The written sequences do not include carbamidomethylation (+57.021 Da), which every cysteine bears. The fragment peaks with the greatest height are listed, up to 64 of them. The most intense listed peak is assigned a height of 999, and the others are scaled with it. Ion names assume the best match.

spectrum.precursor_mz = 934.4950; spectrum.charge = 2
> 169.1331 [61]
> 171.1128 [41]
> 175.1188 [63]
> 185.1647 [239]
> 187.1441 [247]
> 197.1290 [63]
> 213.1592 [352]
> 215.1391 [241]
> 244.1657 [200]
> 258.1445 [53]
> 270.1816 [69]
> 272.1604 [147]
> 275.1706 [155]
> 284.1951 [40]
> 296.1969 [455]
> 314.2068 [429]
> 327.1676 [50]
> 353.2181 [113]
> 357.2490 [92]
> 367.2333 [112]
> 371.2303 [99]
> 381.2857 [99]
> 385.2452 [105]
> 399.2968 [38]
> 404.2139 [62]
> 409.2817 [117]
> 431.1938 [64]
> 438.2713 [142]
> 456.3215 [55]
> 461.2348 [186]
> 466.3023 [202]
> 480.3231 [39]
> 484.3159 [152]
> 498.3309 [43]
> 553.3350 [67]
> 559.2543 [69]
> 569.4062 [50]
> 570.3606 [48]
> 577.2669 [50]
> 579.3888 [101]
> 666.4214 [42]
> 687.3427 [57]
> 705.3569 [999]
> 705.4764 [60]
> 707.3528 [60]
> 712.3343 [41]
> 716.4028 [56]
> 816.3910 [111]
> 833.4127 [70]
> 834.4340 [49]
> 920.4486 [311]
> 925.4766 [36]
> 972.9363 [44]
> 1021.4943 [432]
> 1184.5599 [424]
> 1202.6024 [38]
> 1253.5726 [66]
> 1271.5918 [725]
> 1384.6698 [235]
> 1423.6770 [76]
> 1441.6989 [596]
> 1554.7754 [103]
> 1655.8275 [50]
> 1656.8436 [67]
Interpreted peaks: 705.3569 is y7, 1271.5918 is y12, 1441.6989 is y14, 296.1969 is b3-H2O, 1021.4943 is y10, 314.2068 is b3, 1184.5599 is y11, 213.1592 is b2, 920.4486 is y9, 187.1441 is int. LT-CO, 215.1391 is int. LT, 185.1647 is a2, 1384.6698 is y13, 466.3023 is b5-H2O, 461.2348 is y5, 275.1706 is y3, 484.3159 is b5, 272.1604 is int. TIG, 409.2817 is b4-H2O, 816.3910 is y8-NH3, 385.2452 is int. LTIG, 1554.7754 is y15, 579.3888 is b6-H2O, 371.2303 is int. IGLS, 1423.6770 is y14-H2O, 833.4127 is y8, 559.2543 is int. PFGEGA, 1656.8436 is y16 M+1, 1253.5726 is y12-H2O, 431.1938 is int. PFGE, 197.1290 is int. LT-H2O, 404.2139 is y4, 687.3427 is y7-H2O, 456.3215 is a5, 258.1445 is y3-NH3, 1655.8275 is y16, 666.4214 is b7-H2O, 171.1128 is int. IG, 284.1951 is int. IGL, 925.4766 is p-H2O++
Best hit: VLTIGLSYTSQPFGEGAK (prob. 99%)
Modified residues: none | Chemical formula: C85H134N20O27 | Monoisotopic mass: 1866.9727 Da | Intensity explained: 83% | From protein: Porin (aq_1862, O67714) | Protein positions: 238-255 | Observed mass: 1866.975 Da | Cleavage: one end was not made by the enzyme

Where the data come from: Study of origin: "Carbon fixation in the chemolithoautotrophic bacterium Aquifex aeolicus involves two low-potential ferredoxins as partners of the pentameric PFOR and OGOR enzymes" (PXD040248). Species: Aquifex aeolicus. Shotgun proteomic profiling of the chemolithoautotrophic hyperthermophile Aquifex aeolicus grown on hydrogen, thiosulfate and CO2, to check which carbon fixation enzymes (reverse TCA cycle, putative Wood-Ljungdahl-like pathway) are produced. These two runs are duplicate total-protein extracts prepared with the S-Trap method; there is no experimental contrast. Sample conditions: strain: VF5; material: cells; medium: SME mineral medium with thiosulfate under H2/CO2; time: late exponential phase; extract: total protein extract (5% SDS), S-Trap digestion. Enzymatic digestion was performed using trypsin. Instrument and fragmentation method: Q Exactive, HCD.